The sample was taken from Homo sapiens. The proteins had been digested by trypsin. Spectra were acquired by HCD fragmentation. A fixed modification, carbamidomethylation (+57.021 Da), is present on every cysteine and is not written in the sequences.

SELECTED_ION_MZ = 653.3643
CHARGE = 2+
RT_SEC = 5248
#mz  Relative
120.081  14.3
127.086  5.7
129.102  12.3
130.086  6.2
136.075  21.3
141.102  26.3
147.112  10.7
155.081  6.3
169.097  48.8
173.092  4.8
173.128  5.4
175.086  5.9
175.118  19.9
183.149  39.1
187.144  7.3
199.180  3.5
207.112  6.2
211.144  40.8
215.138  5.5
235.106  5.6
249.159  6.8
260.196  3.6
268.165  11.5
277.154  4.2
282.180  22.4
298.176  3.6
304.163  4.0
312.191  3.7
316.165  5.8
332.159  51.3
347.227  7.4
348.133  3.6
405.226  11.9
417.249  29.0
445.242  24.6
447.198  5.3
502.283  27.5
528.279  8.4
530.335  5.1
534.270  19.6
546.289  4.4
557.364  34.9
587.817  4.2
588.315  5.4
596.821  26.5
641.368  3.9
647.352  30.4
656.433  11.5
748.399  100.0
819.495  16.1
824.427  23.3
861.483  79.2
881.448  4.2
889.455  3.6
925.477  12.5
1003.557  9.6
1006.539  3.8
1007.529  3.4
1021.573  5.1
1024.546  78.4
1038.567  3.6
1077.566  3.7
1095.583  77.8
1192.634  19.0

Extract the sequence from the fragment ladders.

Neutral mass 1304.714 Da (precursor m/z 653.3643, 2+).

y series, reading in from the C-terminus, initial value water plus a proton (19.018):
y1 175.118: +156.100 = R
y3 405.226: +230.108 = a gap (could be E + T, or M + V, in either order)
y4 534.270: +129.044 = maybe E
y5 647.352: +113.082 = L/I
y6 748.399: +101.047 = T
y7 861.483: +113.084 = L/I
y8 1024.546: +163.063 = Y
y9 1095.583: +71.037 = A
y10 1192.634: +97.051 = P
What is left from the last y ion to MH+: 113.09 = L/I

b series, N-terminal end first, starting from the mass of a proton (1.007):
b2 211.144: +210.137 = a gap (could be L/I + P, in either order)
b3 282.180: +71.036 = A
b4 445.242: +163.062 = Y

These singly charged ions give only part of the sequence: LPAYLTL(129.044 Da)(230.108 Da)R. Read L as L or I.

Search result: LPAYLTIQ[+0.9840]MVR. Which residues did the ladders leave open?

129.044 Da is Q[+0.9840], whose residues add up to 129.043.
230.108 Da is MV, whose residues add up to 230.109.
Calculated mass 1304.716 Da; observed 1304.714 Da.

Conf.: 99%
Peak identities: 175.12 y1, 405.23 y3, 534.27 y4, 647.35 y5, 748.40 y6, 861.48 y7, 1024.55 y8, 1095.58 y9, 1192.63 y10, 596.82 y10^2, 211.14 b2, 282.18 b3, 445.24 b4, 1006.54 y8-18, 1077.57 y9-18, 587.82 y10-18^2, 641.37 b6-18, 183.15 a2, 417.25 a4, 141.10 PA-28 internal, 169.10 PA internal, 187.14 LT-28 internal, 207.11 AY-28 internal, 215.14 LT internal, 235.11 AY internal, 249.16 YL-28 internal, 277.15 YL internal, 332.16 PAY internal, 546.29 PAYLT internal, 136.08 Imm-Y, 588.32 y10-18^2 M+1